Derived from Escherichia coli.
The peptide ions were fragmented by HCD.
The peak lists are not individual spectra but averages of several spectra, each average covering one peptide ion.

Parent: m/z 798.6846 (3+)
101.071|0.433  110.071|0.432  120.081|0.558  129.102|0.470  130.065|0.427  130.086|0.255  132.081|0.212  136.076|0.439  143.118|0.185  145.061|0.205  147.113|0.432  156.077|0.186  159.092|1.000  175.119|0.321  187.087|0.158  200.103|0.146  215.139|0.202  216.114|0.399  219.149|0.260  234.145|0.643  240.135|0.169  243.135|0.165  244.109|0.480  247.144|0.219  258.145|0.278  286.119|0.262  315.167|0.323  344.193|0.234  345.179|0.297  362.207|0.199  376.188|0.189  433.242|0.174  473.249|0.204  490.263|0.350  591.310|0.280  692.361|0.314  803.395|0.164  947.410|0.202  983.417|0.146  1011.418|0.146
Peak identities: 147.113 y1, 234.145 y2, 362.207 y3, 433.242 y4, 490.263 y5, 591.310 y6, 692.361 y7, 947.410 y18++, 145.061 b2, 258.145 b3, 315.167 b4, 1011.418 b11, 129.102 y1-H2O, 130.086 y1-NH3, 344.193 y3-H2O, 345.179 y3-NH3, 240.135 b3-H2O, 983.417 a11, 200.103 int AQ, 216.114 int GW-CO, 244.109 int GW, 101.071 imm(Q), 120.081 imm(F), 159.092 imm(W)
Top candidate: SGIGWTGSGGEQQC[+57.0215]FQTTGAQSK and a sodium ion in place of a proton (+21.982 Da), position not fixed by the fragments (0.99)
Protein's organism: Escherichia coli